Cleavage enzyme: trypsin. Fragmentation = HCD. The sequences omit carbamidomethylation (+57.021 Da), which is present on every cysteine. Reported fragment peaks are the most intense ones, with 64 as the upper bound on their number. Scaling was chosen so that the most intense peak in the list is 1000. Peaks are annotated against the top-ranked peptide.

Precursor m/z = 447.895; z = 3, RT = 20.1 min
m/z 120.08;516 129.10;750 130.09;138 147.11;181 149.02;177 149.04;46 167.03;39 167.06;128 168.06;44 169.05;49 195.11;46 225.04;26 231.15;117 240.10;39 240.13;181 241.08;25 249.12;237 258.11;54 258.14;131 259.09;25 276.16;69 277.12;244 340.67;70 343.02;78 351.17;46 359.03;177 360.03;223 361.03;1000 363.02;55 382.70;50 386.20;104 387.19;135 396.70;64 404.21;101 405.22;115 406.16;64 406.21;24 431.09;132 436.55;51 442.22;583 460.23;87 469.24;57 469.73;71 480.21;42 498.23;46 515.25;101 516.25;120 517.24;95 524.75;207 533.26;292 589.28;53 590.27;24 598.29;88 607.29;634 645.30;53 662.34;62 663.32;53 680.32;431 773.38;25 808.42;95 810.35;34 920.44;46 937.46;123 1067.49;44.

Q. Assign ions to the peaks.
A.
immonium F	120.08
y1-H2O	129.10
y1-NH3	130.09
y1	147.11
int EQ-H2O	240.10
int EE-H2O	241.08
int FE-CO	249.12
int EQ	258.11
y2-H2O	258.14
int EE	259.09
y2	276.16
int FE	277.12
y5++	340.67
y3-H2O	386.20
y3-NH3	387.19
b6-NH3++	396.70
y3	404.21
int FEE	406.16
p-NH3+++	442.22
y7-H2O++	460.23
y7++	469.24
b7++	469.73
y4-H2O	515.25
b4-H2O	516.25
y4	533.26
b9-H2O++	589.28
b9++	598.29
y9++	607.29
y5	680.32
y6	808.42
y7	937.46

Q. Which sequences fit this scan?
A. KFEEKFEQEK
ID confidence: almost certain, 99%

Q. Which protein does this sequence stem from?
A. Protein FAM13C (FAM13C, Q8NE31), residues 302 to 311.